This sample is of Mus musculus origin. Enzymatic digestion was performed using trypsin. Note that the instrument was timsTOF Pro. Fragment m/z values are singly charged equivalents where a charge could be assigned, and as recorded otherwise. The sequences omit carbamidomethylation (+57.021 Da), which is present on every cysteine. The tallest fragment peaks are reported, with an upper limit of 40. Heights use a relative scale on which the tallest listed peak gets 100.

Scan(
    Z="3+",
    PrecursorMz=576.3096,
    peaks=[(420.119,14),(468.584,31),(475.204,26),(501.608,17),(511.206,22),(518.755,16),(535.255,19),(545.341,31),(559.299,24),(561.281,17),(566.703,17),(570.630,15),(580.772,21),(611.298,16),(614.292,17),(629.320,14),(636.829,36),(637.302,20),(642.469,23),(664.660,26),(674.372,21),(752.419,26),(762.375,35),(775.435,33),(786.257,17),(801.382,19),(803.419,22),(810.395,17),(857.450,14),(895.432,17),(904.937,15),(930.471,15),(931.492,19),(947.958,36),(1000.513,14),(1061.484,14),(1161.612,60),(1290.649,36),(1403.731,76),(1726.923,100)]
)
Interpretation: (-17.03)-QIVLEKEETEELKR
Estimated probability: 0.90
Mods: cyclisation to pyroglutamate on the N-terminus | Theoretical neutral mass: 1725.9149 Da | Mass error: -4.6 ppm | Share of listed intensity explained: 46% | Cleavages seen: 7 of 13 | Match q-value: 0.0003 | Source protein: X-ray repair cross-complementing protein 6 (Xrcc6, P23475) | Location: 324-337 | Organism: Mus musculus | Observed mass: 1725.907 Da | Residues the ladder does not order: Q1-I2, K6-E8, E11-R14
Peak annotations: 468.584: y11³⁺, 501.608: y12³⁺, 518.755: b9-NH3²⁺, 545.341: y4, 570.630: prec-NH3³⁺, 636.829: y10-H2O²⁺, 674.372: y5, 775.435: y6, 1161.612: y9, 1290.649: y10, 1403.731: y11, 1726.923: prec